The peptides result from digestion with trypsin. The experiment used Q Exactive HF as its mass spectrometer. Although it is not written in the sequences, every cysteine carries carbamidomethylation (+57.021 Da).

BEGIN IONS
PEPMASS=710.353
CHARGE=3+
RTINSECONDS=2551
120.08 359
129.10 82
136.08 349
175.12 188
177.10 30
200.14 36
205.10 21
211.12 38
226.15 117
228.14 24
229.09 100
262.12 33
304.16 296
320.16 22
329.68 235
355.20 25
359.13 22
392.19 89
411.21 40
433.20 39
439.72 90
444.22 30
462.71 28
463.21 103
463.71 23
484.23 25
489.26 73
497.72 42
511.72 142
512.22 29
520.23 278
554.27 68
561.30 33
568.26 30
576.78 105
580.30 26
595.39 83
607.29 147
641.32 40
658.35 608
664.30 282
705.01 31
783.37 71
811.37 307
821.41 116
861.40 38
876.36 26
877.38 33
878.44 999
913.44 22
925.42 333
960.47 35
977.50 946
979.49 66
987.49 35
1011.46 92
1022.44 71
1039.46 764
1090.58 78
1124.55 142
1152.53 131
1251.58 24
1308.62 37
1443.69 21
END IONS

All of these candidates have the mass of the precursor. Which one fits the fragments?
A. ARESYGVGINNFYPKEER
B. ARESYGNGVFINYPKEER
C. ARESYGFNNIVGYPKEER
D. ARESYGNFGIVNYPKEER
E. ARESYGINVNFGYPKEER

C = ARESYGFNNIVGYPKEER. Compare the matched b and y ions: 14 for A, 14 for B, 26 for C, 16 for D and 16 for E.

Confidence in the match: high, 99%
Annotation: 120.08 -> Imm-F, 136.08 -> Imm-Y, 175.12 -> y1, 177.10 -> int GF-CO, 205.10 -> int GF, 211.12 -> b2-NH3, 226.15 -> int PK, 228.14 -> b2, 229.09 -> int NN, 262.12 -> int FN, 304.16 -> y2, 329.68 -> y5^2, 355.20 -> int PKE, 411.21 -> y6^2, 433.20 -> y3, 439.72 -> y7^2, 444.22 -> b4, 463.21 -> b8^2, 489.26 -> y8^2, 511.72 -> b9-NH3^2, 520.23 -> b9^2, 561.30 -> y4, 568.26 -> b10-NH3^2, 576.78 -> b10^2, 607.29 -> b5, 641.32 -> y5-NH3, 658.35 -> y5, 664.30 -> b6, 811.37 -> b7, 821.41 -> y6, 861.40 -> y7-NH3, 878.44 -> y7, 913.44 -> b16^2, 925.42 -> b8, 960.47 -> y8-NH3, 977.50 -> y8, 1011.46 -> a9, 1022.44 -> b9-NH3, 1039.46 -> b9, 1090.58 -> y9, 1124.55 -> a10, 1152.53 -> b10, 1308.62 -> b12